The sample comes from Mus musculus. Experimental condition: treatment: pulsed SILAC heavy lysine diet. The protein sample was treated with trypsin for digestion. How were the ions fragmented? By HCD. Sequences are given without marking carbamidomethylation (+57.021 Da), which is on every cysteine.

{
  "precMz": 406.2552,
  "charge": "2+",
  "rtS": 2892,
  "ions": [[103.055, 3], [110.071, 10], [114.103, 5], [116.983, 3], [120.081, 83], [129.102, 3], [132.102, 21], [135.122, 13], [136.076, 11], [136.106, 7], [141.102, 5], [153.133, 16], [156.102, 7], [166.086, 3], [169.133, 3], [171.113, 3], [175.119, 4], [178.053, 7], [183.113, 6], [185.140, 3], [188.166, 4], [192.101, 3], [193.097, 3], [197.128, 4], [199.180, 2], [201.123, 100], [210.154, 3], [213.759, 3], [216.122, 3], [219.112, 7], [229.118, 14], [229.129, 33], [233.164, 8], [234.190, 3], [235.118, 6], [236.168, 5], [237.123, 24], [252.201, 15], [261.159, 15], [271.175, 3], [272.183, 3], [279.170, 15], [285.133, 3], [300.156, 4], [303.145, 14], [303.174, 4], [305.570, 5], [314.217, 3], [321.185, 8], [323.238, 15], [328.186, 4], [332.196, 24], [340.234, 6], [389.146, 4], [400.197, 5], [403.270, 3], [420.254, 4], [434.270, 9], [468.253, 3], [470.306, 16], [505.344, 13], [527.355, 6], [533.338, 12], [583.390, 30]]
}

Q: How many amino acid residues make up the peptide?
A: 7 residues.

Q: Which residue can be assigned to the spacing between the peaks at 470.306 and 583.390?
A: The peaks are 113.084 apart, matching leucine or isoleucine (L/I) with residue mass 113.084.

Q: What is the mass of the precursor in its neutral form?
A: By the relation M = (m/z − 1.00728) × 2, M is 810.496 Da.

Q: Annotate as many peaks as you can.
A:
153.133 y(1)
252.201 y(2)
323.238 y(3)
470.306 y(4)
583.390 y(5)
229.118 b(2)
135.122 y(1)-H2O
136.106 y(1)-NH3
234.190 y(2)-H2O
201.123 a(2)
171.113 AV internal
219.112 FA internal
233.164 IF-CO internal
261.159 IF internal
332.196 IFA internal
120.081 imm. F

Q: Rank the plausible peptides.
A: DIIFAVK(+6) [99%]